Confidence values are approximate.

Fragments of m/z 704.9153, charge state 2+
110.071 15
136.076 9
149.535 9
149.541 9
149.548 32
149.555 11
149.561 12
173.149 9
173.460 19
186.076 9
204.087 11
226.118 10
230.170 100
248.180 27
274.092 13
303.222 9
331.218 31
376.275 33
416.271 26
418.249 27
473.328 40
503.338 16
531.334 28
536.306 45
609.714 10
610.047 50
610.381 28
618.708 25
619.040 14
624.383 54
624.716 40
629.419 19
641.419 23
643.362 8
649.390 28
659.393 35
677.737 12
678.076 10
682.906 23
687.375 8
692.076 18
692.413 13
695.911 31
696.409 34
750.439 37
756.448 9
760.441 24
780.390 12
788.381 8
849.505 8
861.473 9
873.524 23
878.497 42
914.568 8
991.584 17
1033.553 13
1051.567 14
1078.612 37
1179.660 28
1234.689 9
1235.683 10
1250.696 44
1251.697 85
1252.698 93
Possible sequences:
1) [TMT6plex]-TSIQTLC[Carbamidomethyl]K[TMT6plex] - 99%
Mods: a TMT 6/10/11-plex tag on the N-terminus, carbamidomethylation on C7 and a TMT 6/10/11-plex tag on K8
Chemical formula: C55[13C]8H111N13[15N]2O18S
Theoretical neutral mass: 1407.8161 Da
Mass error: -0.1 ppm
Intensity explained: 40%
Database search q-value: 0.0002
Neutral mass: 1407.816 Da
Order not fixed by the main ion series: none
Ion assignments: {"230.170": "intact tag", "303.222": "a1", "331.218": "b1", "376.275": "y1", "418.249": "b2", "503.338": "a3", "531.334": "b3", "536.306": "y2", "649.390": "y3", "659.393": "b4", "695.911": "parent-H2O 2+", "696.409": "parent-NH3 2+", "750.439": "y4", "760.441": "b5", "861.473": "y5-NH3", "873.524": "b6", "878.497": "y5", "991.584": "y6", "1033.553": "b7", "1078.612": "y7"}

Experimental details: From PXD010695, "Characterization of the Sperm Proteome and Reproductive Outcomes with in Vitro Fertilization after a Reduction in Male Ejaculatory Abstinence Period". Source species: Homo sapiens. Sample conditions: material: sperm from semen; clinical group: normal. Enzymatic digestion was performed using trypsin. Acquired on Orbitrap Fusion with HCD.